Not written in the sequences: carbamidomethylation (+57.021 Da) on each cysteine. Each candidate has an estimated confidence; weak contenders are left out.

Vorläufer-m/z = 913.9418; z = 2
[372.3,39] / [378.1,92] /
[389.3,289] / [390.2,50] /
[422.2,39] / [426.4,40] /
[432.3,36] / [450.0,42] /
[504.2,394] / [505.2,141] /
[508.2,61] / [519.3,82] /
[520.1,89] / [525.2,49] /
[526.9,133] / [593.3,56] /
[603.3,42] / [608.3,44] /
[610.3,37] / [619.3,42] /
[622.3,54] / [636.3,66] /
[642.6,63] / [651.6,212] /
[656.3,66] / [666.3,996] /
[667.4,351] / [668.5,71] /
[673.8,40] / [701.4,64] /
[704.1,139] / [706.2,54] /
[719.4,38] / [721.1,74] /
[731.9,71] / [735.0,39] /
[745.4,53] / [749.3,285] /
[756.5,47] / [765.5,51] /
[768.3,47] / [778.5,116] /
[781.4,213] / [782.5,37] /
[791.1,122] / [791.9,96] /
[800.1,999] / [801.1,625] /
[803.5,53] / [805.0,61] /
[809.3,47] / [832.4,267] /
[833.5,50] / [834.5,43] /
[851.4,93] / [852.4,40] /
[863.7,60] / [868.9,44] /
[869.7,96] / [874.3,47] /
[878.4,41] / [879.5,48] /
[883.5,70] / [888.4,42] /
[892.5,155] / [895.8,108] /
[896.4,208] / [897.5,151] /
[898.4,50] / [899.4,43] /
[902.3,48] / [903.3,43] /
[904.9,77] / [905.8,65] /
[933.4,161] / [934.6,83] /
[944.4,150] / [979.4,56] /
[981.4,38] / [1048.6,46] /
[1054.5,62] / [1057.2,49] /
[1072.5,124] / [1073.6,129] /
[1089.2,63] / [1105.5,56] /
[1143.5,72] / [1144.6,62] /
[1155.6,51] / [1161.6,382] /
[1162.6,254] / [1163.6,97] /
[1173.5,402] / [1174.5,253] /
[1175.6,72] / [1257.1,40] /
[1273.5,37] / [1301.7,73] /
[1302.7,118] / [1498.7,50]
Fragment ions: 422.2 [y3 +SCR], 519.3 [y4 +P], 666.3 [y5 +F], 781.4 [y6 +D], 944.4 [y7 +Y], 1072.5 [y8 +Q], 1173.5 [y9 +T], 651.6 [y10²⁺ +K], 749.3 [y12²⁺ +PV], 800.1 [y13²⁺ +T], 883.5 [b8], 1161.6 [b10 +YD], 1054.5 [y8-H2O], 1155.6 [y9-H2O], 508.2 [b5-H2O], 636.3 [b6-H2O], 1143.5 [b10-H2O], 667.4 [y5+i], 782.5 [y6+i], 1162.6 [b10+i], 1174.5 [y9+i]
Sequence: LDTPVKTQYDFPSCR - 99%
Theoretical neutral mass: 1825.8669 Da
Error: +1.2 ppm
Matched intensity: 43%
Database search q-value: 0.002
From protein: Methylcytosine dioxygenase TET2 (TET2, Q6N021)
Location: 1120-1134
Protein's organism: Homo sapiens

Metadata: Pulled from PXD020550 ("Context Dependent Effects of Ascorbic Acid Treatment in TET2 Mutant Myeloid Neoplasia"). This one is from Homo sapiens. The digest was prepared with trypsin. How were the spectra acquired? On LTQ Orbitrap Elite, using CID. Fragment m/z values are accurate only to about 0.5.